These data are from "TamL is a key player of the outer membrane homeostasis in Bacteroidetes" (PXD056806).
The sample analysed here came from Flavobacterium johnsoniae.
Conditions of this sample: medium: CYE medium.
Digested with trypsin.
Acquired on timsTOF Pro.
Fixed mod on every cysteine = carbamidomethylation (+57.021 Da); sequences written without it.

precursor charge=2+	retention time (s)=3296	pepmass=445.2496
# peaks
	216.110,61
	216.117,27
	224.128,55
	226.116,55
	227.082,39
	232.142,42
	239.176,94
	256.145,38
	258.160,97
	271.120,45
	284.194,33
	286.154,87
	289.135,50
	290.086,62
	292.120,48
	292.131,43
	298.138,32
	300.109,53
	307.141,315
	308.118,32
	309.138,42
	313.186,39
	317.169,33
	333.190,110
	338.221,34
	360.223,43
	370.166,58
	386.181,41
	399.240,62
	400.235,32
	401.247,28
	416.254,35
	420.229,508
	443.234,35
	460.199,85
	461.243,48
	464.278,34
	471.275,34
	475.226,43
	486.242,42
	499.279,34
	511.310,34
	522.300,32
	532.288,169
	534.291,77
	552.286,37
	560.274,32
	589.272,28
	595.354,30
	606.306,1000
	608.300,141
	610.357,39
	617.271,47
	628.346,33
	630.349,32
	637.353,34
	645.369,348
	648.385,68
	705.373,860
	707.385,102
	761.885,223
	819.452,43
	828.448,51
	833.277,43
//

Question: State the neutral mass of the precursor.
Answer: A neutral mass of 888.485 Da follows from (m/z − 1.00728) × 2.

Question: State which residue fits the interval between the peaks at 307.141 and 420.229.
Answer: Between the peaks lies a gap of 113.088, matching leucine or isoleucine (L/I), for which the residue mass is 113.084.

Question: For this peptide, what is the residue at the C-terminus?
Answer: K, that is, lysine.

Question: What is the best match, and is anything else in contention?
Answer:
1. AIVWLCK [95%]

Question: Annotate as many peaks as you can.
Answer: [(606.31, "y4"), (705.37, "y5"), (420.23, "y3"), (307.14, "y2"), (258.16, "VW-CO internal"), (286.15, "VW internal"), (460.20, "WLC internal"), (399.24, "IVW internal"), (289.14, "y2-H2O"), (284.19, "b3"), (589.27, "y4-NH3")]

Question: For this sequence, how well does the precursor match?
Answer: Calculated m/z 445.2518 implies an error of -5.1 ppm.

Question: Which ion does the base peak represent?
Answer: At m/z 606.306: y4, corresponding to the last 4 residues (WLCK), charge 1+.